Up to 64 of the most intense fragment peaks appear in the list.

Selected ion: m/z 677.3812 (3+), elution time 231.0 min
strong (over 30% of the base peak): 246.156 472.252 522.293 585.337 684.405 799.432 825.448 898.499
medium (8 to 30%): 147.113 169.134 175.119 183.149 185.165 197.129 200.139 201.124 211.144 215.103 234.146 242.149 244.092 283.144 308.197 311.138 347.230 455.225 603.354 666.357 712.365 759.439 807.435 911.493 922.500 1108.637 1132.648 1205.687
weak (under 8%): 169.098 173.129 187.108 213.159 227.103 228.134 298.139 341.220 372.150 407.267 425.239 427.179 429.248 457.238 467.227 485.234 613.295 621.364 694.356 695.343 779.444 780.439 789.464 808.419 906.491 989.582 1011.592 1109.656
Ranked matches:
1. GGEGALQVLPPLVDVIPEAR (confidence 99%)
Modified residues: none; Molecular formula: C91H152N24O28; Monoisotopic mass: 2029.1208 Da; Matched intensity: 80%; Cleavages seen: 15 of 19; Source protein: Intraflagellar transport protein 56 (IFT56, A0AVF1); Position in protein: 269-288; Protein's organism: Homo sapiens; Precursor neutral mass: 2029.122 Da
Matched peaks: 175.119 y1; 183.149 int. LP-CO; 185.165 int. VL-CO; 187.108 int. VD-CO; 200.139 int. QV-CO; 211.144 int. LP; 213.159 int. VL; 215.103 int. VD; 227.103 int. PE; 228.134 int. QV; 242.149 int. LQ; 244.092 b3; 246.156 y2; 298.139 int. PEA; 308.197 int. LPP; 341.220 int. LQV; 372.150 b5; 407.267 int. VLPP; 425.239 int. PLVD; 455.225 y4-NH3; 457.238 a6; 467.227 b6-H2O; 472.252 y4; 485.234 b6; 522.293 int. PPLVD; 585.337 y5; 603.354 y11++; 613.295 b7; 621.364 int. PPLVDV; 684.405 y6; 694.356 b8-H2O; 695.343 b8-NH3; 712.365 b8; 799.432 y7; 807.435 b9-H2O; 808.419 b9-NH3; 825.448 b9; 898.499 y8; 922.500 b10; 1011.592 y9; 1108.637 y10; 1132.648 b12; 1205.687 y11

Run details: The specimen is from Homo sapiens. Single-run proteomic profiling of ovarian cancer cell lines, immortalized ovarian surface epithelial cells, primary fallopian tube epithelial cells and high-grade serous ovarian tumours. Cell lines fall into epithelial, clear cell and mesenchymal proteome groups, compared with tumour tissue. The sample: material: cell line; strain: OVCAR5. Enzymatic digestion was performed using trypsin. MS2 fragmentation method: HCD.